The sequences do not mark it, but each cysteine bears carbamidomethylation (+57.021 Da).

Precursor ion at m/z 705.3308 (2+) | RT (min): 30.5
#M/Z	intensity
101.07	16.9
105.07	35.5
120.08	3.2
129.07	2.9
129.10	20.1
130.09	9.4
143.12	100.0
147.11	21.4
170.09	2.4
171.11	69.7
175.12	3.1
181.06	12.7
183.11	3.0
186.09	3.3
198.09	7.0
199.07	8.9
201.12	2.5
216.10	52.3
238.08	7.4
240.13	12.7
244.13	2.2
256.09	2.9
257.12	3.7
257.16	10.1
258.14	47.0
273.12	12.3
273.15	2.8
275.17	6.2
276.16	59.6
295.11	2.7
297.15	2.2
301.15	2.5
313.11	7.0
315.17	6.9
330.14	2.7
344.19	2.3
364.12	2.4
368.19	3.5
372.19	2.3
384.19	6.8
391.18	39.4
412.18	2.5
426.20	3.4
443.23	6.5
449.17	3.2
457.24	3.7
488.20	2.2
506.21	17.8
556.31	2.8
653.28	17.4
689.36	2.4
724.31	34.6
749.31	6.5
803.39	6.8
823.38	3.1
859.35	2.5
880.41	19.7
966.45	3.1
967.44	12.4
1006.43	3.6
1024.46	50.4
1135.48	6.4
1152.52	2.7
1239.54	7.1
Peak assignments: 147.11 [y1 +K]; 276.16 [y2 +E]; 391.18 [y3 +N[Deamidated]]; 506.21 [y4 +D]; 653.28 [y5 +F]; 724.31 [y6 +A]; 823.38 [y7 +V]; 880.41 [y8 +G]; 967.44 [y9 +S]; 1024.46 [y10 +G]; 1152.52 [y11 +Q]; 1239.54 [y12 +S]; 171.11 [b2 +GL]; 258.14 [b3 +S]; 443.23 [b5 +QG]; 129.10 [y1-H2O]; 130.09 [y1-NH3]; 488.20 [y4-H2O]; 1135.48 [y11-NH3]; 240.13 [b3-H2O]; 368.19 [b4-H2O]; 426.20 [b5-NH3]; 143.12 [a2]; 183.11 [int. LS-H2O]; 186.09 [int. QG]; 198.09 [int. SQ-H2O]; 201.12 [int. LS]; 216.10 [int. SQ]; 244.13 [int. SGV]; 273.12 [int. SQG]; 301.15 [int. GSGV]; 315.17 [int. SGVA]; 330.14 [int. QGSG]; 449.17 [int. AFDN[Deamidated]]; 101.07 [imm(Q)]; 120.08 [imm(F)]
Putative peptide: GLSQGSGVAFDN[Deamidated]EK
Estimated confidence: firm, 99%
Alternatives: none in contention
Mods: deamidation on N12; Molecular formula: C59H92N16O24; Calculated monoisotopic mass: 1408.6470 Da; Precursor mass error: +0.0 ppm; Matched intensity: 81%; Bond coverage: 12 of 13; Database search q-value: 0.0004; Protein: Maltoporin (lamB, Q8X5W7); Neutral mass: 1408.647 Da

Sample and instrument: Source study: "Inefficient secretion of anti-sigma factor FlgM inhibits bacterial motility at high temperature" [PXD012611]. Material from Escherichia coli was analysed. Recorded for this sample: run type: fraction series; material: cells; pool: peptides of all growth temperatures (37°C and 42°C); extract: high pH reversed-phase peptide fraction. The protease here was trypsin. Measurements were performed with Q Exactive as the instrument.